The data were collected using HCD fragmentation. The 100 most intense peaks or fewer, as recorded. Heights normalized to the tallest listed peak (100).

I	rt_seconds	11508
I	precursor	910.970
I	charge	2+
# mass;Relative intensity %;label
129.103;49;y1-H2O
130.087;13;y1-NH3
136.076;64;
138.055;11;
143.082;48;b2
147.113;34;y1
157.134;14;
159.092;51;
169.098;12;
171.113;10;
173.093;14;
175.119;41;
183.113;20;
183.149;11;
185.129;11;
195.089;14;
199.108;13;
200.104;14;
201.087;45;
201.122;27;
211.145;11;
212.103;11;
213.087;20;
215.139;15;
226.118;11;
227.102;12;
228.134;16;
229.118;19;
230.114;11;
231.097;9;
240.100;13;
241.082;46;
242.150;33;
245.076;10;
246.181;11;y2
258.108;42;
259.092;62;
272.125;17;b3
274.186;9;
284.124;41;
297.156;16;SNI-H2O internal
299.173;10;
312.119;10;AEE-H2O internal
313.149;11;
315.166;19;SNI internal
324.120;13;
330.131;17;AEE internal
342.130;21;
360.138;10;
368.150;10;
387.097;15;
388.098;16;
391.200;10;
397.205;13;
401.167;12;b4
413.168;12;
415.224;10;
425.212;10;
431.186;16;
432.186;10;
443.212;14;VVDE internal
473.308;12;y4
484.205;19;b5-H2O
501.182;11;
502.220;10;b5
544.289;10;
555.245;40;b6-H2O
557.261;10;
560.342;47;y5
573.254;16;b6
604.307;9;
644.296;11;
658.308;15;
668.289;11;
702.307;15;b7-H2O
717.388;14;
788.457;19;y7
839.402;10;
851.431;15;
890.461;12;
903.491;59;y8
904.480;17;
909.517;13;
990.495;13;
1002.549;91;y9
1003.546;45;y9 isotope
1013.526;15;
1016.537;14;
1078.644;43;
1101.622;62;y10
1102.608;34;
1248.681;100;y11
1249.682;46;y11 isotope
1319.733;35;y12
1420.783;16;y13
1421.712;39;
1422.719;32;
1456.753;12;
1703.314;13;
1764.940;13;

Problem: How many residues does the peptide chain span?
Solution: 17 amino acid residues.

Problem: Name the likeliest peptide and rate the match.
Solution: AAEETAFVVDEVSNIVK
Match confidence: very strong

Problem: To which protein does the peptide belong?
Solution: Dynein light chain Tctex-type 1 (DYNLT1, P63172), residues 6 to 22.

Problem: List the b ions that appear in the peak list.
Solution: b2, b3, b4, b5 and b6.

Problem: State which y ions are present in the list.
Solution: y1, y2, y4, y5, y7, y8, y9, y10, y11, y12 and y13.

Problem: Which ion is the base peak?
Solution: m/z 1248.681 is assigned as y11, that is, the last 11 residues (FVVDEVSNIVK), charge 1+.